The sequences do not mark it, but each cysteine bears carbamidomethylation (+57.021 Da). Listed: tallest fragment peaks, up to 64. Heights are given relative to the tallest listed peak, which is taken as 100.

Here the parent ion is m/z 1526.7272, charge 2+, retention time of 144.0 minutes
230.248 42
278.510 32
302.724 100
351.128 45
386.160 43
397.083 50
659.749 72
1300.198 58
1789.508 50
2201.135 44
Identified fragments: {"386.160": "b4"}
Match: NAEAECIELREQNNDLNAHVSALTGQR
Match confidence: about even, 60%
Runners-up: none
Measured neutral mass: 3051.440 Da

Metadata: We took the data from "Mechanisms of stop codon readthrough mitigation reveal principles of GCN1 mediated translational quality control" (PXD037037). Species in the dataset: Caenorhabditis elegans and Homo sapiens. Digestion enzyme: trypsin. Acquisition: HCD on Q Exactive HF.